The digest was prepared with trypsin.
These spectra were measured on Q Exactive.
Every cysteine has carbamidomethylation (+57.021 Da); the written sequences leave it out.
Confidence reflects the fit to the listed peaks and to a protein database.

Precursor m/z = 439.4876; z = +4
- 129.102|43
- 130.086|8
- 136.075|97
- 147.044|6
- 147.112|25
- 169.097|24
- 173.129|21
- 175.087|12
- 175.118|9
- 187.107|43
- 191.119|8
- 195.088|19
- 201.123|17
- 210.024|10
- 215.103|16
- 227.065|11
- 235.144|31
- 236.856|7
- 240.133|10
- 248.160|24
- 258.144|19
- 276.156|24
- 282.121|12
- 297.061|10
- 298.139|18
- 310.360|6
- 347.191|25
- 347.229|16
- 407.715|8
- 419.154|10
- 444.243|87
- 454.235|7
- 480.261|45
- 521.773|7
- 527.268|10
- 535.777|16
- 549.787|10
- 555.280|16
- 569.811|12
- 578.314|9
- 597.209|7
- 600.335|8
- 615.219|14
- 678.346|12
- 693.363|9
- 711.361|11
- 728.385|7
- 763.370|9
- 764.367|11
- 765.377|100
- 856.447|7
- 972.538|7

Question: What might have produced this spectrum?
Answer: {"DVKKEVDQQLQPAEK": "very strong"}

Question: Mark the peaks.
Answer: {"147.112": "y1", "276.156": "y2", "347.191": "y3", "444.243": "y4", "215.103": "b2", "600.335": "b5", "407.715": "b7++", "535.777": "b9++", "129.102": "y1-H2O", "130.086": "y1-NH3", "258.144": "y2-H2O", "555.280": "y5-NH3", "527.268": "b9-NH3++", "187.107": "a2", "298.139": "int(PAE)"}

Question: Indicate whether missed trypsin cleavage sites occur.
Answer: Count: 2. Location: after K3 and K4.

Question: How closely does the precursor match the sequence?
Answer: Theoretical m/z = 439.4875, thus error = +0.2 ppm.

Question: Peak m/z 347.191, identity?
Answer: At m/z 347.191: y3, corresponding to the last 3 residues (AEK), charge 1+.